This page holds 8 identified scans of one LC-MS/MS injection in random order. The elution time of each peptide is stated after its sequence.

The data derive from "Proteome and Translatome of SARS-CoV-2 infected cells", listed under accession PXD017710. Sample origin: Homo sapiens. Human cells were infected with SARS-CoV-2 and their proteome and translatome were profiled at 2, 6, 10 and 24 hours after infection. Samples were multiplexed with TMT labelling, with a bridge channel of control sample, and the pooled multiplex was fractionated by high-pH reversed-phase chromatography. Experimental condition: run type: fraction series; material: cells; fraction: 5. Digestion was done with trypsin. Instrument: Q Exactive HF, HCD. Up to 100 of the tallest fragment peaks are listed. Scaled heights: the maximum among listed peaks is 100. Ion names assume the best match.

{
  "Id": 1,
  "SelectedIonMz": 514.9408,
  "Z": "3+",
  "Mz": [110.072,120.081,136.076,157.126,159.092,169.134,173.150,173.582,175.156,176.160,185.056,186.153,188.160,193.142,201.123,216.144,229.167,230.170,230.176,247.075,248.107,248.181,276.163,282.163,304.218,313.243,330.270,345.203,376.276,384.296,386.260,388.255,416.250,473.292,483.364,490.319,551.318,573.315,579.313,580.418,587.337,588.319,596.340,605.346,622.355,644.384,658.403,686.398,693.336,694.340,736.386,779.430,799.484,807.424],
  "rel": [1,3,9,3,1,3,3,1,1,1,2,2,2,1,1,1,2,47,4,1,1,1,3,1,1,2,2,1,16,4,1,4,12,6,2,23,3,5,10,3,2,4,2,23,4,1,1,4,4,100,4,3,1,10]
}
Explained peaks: 136.076 immonium Y, 159.092 immonium W, 230.170 cleaved tag, 247.075 int. MD, 376.276 y1, 388.255 a1, 416.250 b1, 473.292 y2-NH3, 490.319 y2, 551.318 a2, 579.313 b2, 587.337 y3-H2O, 588.319 y3-NH3, 605.346 y3, 694.340 b3, 736.386 y4, 779.430 a4, 807.424 b4
Potential peptides: {"(tmt)-WYDLMDNK(tmt)": "secure, 99%"}
RT: 97.9 min

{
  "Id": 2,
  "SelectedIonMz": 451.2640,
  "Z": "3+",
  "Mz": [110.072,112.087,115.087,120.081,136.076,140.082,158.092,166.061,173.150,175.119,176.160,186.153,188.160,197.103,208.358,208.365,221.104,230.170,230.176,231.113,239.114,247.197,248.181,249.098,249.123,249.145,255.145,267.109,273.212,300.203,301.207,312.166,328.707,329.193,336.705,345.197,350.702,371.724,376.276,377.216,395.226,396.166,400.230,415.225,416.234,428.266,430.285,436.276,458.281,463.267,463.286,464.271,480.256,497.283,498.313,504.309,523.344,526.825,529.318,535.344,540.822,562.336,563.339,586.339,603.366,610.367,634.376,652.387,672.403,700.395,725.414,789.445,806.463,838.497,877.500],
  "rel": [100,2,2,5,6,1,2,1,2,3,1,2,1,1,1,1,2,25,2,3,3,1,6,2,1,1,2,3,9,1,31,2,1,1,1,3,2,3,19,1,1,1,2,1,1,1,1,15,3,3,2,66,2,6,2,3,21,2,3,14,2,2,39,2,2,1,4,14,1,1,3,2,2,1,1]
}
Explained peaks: 110.072 immonium H, 120.081 immonium F, 136.076 immonium Y, 230.170 cleaved tag, 239.114 int. HE-CO, 249.098 int. HE-H2O, 267.109 int. HE, 273.212 a1, 301.207 b1, 350.702 b4 2+, 376.276 y1, 395.226 y4 2+, 415.225 b5 2+, 436.276 a2, 464.271 b2, 523.344 y2, 535.344 a3, 563.339 b3, 634.376 y3-H2O, 652.387 y3, 672.403 a4, 700.395 b4, 789.445 y4
Potential peptides: {"(tmt)-AYVHEFK(tmt)": "secure, 99%"}
RT: 39.4 min

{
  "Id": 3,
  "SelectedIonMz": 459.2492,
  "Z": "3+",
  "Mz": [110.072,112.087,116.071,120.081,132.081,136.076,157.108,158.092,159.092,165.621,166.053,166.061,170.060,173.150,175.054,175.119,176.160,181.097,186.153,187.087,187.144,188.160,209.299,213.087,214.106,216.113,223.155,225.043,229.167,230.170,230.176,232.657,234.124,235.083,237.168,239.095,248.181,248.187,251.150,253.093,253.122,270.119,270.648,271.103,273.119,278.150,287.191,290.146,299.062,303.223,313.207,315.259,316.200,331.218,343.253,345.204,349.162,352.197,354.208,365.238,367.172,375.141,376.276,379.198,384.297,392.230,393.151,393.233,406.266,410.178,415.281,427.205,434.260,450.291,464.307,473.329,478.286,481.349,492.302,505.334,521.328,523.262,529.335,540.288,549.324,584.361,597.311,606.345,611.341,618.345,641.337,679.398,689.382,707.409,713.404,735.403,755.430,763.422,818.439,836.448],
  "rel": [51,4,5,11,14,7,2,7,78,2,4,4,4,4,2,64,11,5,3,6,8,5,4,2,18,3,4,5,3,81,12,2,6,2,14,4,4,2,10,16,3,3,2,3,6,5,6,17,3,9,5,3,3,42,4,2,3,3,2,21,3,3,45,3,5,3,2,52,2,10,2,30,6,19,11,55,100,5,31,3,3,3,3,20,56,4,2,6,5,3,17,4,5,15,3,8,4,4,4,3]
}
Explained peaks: 110.072 immonium H, 112.087 immonium R-NH3, 136.076 immonium Y, 157.108 y1-H2O, 158.092 y1-NH3, 159.092 immonium W, 175.119 y1, 214.106 y3 2+, 223.155 int. LH-CO, 230.170 cleaved tag, 251.150 int. LH, 253.093 int. HD, 270.648 y4 2+, 273.119 y2-NH3, 290.146 y2, 352.197 int. TLH, 365.238 a1, 393.233 b1, 410.178 y3-NH3, 427.205 y3, 464.307 a2, 492.302 b2, 521.328 a3, 523.262 y4-NH3, 540.288 y4, 549.324 b3, 641.337 y5, 707.409 a4, 735.403 b4, 818.439 b5-H2O, 836.448 b5
Potential peptides: {"(tmt)-YVGWTLHDR": "secure, 99%"}
RT: 50.5 min

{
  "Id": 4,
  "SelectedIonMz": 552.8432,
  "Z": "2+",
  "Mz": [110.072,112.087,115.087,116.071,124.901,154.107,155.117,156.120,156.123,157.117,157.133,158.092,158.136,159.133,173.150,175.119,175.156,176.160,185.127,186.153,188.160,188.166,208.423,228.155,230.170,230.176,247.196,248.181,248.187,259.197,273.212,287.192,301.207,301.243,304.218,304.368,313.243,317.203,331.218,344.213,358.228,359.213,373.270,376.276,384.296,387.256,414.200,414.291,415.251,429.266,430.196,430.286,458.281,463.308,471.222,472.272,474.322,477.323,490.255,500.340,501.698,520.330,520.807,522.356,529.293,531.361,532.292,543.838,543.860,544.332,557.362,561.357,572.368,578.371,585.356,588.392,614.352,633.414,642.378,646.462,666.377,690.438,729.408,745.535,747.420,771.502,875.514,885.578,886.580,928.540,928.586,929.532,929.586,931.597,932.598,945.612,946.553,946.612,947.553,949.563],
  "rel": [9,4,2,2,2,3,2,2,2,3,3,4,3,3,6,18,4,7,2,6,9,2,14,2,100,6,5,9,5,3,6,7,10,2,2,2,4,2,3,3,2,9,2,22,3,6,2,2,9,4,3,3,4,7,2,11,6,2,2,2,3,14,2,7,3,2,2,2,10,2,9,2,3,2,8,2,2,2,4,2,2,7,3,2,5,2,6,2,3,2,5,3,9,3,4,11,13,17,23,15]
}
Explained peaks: 230.170 cleaved tag, 259.197 a1, 287.192 b1, 376.276 y1, 387.256 a2, 415.251 b2, 463.308 y2, 472.272 b3, 520.330 y3, 543.838 precursor-H2O 2+, 544.332 precursor-NH3 2+, 557.362 a4, 585.356 b4, 633.414 y4, 642.378 b5, 690.438 y5, 729.408 b6
Potential peptides: {"(tmt)-GQGIGSK(tmt)": "secure, 98%"}
RT: 19.0 min

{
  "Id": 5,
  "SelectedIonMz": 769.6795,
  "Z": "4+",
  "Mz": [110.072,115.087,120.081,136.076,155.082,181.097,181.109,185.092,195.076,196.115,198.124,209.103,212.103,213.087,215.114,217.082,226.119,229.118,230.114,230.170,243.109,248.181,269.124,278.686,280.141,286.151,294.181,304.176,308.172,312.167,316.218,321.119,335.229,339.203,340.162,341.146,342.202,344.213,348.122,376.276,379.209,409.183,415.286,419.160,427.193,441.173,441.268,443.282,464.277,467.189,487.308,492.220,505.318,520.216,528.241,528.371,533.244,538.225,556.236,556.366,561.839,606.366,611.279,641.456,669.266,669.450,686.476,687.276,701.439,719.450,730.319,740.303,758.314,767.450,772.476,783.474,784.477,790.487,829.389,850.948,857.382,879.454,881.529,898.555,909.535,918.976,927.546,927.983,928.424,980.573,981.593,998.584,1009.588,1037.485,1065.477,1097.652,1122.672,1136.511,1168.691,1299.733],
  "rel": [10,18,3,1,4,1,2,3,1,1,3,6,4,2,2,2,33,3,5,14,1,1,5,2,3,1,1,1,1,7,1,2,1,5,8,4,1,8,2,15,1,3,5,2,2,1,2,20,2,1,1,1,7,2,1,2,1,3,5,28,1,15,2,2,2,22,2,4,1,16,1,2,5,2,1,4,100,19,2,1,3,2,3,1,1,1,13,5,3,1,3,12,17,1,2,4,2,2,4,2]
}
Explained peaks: 110.072 immonium H, 155.082 int. PG, 181.109 int. AH-CO, 185.092 int. DP-CO, 198.124 int. PQ-CO, 209.103 int. AH, 212.103 int. PGG, 213.087 int. DP, 217.082 int. SE, 226.119 int. PQ, 229.118 int. LD, 230.170 cleaved tag, 243.109 int. GGGA, 269.124 int. PGGG, 280.141 int. AHA, 308.172 int. VAH, 316.218 a1, 339.203 int. PQL, 340.162 int. PGGGA, 341.146 int. DPQ, 342.202 int. LLD, 344.213 b1, 348.122 int. SEM, 376.276 y1, 379.209 int. AVAH, 415.286 a2, 419.160 int. ASEM, 427.193 int. PGGGAS, 441.268 int. VLLD, 443.282 b2, 464.277 y6 2+, 487.308 y2-H2O, 505.318 y2, 528.371 a3, 556.366 b3, 606.366 y3, 641.456 a4, 669.450 b4, 701.439 y4-H2O, 719.450 y4, 767.450 b5-NH3, 772.476 y5-H2O, 784.477 b5, 790.487 y5, 850.948 y15 2+, 879.454 y16 2+, 881.529 b6, 909.535 y6-H2O, 918.976 y17-H2O 2+, 927.546 y6, 927.983 y17 2+, 980.573 y7-H2O, 981.593 a7, 998.584 y7, 1009.588 b7, 1097.652 y8, 1122.672 b8, 1168.691 y9, 1299.733 y10
Potential peptides: {"(tmt)-NVLLDPQLVPGGGASEMAVAHALTEK(tmt)": "secure, 99%"}
RT: 125.9 min

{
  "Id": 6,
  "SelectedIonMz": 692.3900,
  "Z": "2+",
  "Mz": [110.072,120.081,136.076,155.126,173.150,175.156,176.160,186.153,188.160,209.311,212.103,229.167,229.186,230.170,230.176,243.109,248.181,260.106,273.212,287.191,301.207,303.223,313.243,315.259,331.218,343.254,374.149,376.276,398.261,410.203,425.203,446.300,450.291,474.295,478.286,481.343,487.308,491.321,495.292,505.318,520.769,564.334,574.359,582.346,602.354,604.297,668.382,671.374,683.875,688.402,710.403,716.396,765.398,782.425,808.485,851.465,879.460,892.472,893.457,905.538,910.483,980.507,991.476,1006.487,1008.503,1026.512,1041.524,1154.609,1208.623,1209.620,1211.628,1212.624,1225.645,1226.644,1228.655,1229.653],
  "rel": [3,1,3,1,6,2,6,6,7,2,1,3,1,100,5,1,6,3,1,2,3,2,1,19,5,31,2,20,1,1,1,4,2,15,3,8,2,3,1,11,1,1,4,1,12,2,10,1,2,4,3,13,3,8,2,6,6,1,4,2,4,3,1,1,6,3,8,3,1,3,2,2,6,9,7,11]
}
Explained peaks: 136.076 immonium Y, 230.170 cleaved tag, 243.109 int. QN, 260.106 int. MQ, 315.259 a1, 343.254 b1, 374.149 int. MQN, 376.276 y1, 446.300 a2, 474.295 b2, 487.308 y2-H2O, 505.318 y2, 574.359 a3, 602.354 b3, 668.382 y3, 683.875 precursor-NH3 2+, 688.402 a4, 716.396 b4, 765.398 y4-NH3, 782.425 y4, 851.465 a5, 879.460 b5, 892.472 y5-H2O, 893.457 y5-NH3, 910.483 y5, 980.507 a6, 991.476 b6-NH3, 1008.503 b6, 1041.524 y6
Potential peptides: {"(tmt)-LMQNYEK(tmt)": "secure, 99%"}
RT: 50.2 min

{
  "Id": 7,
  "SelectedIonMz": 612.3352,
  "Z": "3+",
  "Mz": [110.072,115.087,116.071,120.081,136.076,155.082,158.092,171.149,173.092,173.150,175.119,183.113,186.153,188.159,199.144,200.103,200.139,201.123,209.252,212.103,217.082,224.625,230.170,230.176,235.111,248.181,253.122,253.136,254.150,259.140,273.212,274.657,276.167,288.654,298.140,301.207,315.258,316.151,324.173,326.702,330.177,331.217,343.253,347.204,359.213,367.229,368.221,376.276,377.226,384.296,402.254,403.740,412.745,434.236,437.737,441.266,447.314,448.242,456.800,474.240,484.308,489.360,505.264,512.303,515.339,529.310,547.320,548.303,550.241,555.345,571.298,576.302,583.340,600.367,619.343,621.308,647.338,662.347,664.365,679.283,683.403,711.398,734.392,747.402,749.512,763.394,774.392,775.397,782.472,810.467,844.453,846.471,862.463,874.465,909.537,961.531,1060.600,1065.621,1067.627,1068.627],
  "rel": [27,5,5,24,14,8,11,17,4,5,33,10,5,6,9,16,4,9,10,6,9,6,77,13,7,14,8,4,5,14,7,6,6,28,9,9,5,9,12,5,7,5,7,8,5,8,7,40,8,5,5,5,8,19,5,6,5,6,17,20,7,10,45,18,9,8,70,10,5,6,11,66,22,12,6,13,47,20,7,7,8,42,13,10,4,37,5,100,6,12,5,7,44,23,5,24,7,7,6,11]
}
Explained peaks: 155.082 int. AT-H2O, 158.092 y1-NH3, 171.149 int. VV-CO, 173.092 int. AT, 175.119 y1, 183.113 int. VT-H2O, 199.144 int. VV, 200.103 int. AQ, 201.123 int. VT, 217.082 int. TD, 230.170 cleaved tag, 259.140 y2-NH3, 273.212 a1, 276.167 y2, 298.140 int. VTD-H2O, 301.207 b1, 316.151 int. VTD, 330.177 y3-NH3, 347.204 y3, 434.236 y4, 441.266 b3-CH4SO, 448.242 b2, 505.264 b3, 512.303 b4-CH4SO, 529.310 y5-H2O, 547.320 y5, 548.303 a4, 576.302 b4, 583.340 b5-CH4SO, 619.343 a5, 647.338 b5, 662.347 y6, 711.398 b6-CH4SO, 747.402 a6, 763.394 y7, 775.397 b6, 810.467 b7-CH4SO, 844.453 y8-H2O, 846.471 a7, 862.463 y8, 874.465 b7, 909.537 b8-CH4SO, 961.531 y9, 1060.600 y10
Potential peptides: {"(tmt)-AM(ox)GAAQVVVTDLSATR": "secure, 99%"}
RT: 78.4 min

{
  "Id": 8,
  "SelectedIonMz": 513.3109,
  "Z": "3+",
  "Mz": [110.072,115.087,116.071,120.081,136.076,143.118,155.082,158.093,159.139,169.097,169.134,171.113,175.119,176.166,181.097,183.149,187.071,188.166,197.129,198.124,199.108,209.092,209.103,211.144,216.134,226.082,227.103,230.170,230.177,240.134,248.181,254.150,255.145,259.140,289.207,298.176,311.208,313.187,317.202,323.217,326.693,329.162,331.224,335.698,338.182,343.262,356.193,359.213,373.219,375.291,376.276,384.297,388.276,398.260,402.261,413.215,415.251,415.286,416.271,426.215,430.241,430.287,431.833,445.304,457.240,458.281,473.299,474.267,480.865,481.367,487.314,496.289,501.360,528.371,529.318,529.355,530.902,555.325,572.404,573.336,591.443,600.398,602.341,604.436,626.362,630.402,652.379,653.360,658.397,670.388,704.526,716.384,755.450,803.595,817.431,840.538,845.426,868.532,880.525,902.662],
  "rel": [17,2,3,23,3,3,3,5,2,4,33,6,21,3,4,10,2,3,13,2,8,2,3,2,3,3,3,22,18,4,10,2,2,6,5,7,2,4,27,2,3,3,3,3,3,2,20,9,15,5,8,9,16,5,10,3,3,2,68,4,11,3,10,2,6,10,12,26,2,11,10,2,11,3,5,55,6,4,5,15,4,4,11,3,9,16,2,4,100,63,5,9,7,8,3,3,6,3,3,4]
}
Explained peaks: 158.093 y1-NH3, 169.134 int. PV-CO, 171.113 int. TP-CO, 175.119 y1, 181.097 int. TP-H2O, 183.149 int. PL-CO, 197.129 int. PV, 199.108 int. TP, 209.092 int. EP-H2O, 211.144 int. PL, 227.103 int. EP, 230.170 cleaved tag, 259.140 y2-NH3, 289.207 a1, 298.176 int. PVT, 317.202 b1, 326.693 y6-H2O 2+, 335.698 y6 2+, 356.193 y3-NH3, 373.219 y3, 388.276 a2, 398.260 b2-H2O, 416.271 b2, 457.240 y4-NH3, 474.267 y4, 501.360 a3, 529.355 b3, 555.325 y5-H2O, 573.336 y5, 630.402 a4, 652.379 y6-H2O, 653.360 y6-NH3, 658.397 b4, 670.388 y6, 755.450 b5, 840.538 a6, 868.532 b6, 880.525 y8
Potential peptides: {"(tmt)-SVIEPLPVTPTR": "secure, 99%"}
RT: 77.4 min